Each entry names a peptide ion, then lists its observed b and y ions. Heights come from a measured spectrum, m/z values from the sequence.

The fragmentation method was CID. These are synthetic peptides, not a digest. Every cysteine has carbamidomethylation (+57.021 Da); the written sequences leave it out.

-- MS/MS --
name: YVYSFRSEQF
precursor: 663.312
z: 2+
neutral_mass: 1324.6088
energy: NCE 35
m/z	intensidade	atribuição
1162.553	18	y9
1160.537	94	b9
1063.484	999	y8
1032.479	251	b8
903.436	49	b7
900.421	423	y7
816.404	165	b6
813.389	228	y6
666.321	2	y5
580.772	570	b9^2+
532.246	483	y8^2+
516.743	36	b8^2+
513.234	72	b4
510.219	60	y4
452.222	3	b7^2+
426.202	112	b3
423.187	10	y3
407.198	1	y6^2+
333.664	4	y5^2+
294.145	82	y2
263.139	389	b2

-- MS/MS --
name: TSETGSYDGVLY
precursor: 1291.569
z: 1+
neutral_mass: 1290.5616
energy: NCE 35
m/z	intensidade	atribuição
1110.495	966	b11
1103.489	76	y10
997.411	999	b10
974.447	118	y9
898.342	65	b9
873.399	50	y8
841.321	211	b8
816.377	63	y7
729.345	82	y6
726.294	46	b7
566.282	13	y5
563.231	43	b6
476.199	29	b5
451.255	6	y4
419.177	12	b4
394.234	1	y3

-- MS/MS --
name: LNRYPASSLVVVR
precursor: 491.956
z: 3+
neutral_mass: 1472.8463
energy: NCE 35
m/z	intensidade	atribuição
1101.605	2	b10
1002.537	31	b9
927.562	2	y9
889.453	67	b8
830.509	11	y8
802.421	53	b7
759.472	132	y7
715.389	97	b6
680.888	48	y12^2+
672.440	115	y6
650.375	35	b12^2+
644.352	12	b5
623.867	41	y11^2+
600.840	107	b11^2+
585.408	166	y5
551.306	208	b10^2+
547.299	34	b4
545.816	9	y10^2+
501.772	362	b9^2+
472.324	999	y4
464.285	60	y9^2+
445.230	197	b8^2+
415.758	1	y8^2+
401.714	82	b7^2+
384.235	18	b3
380.240	64	y7^2+
373.256	495	y3
358.198	222	b6^2+
336.724	38	y6^2+
322.679	34	b5^2+
293.208	48	y5^2+
274.187	98	y2
274.153	98	b4^2+
236.666	32	y4^2+
228.134	14	b2
192.621	2	b3^2+
187.132	4	y3^2+
175.119	29	y1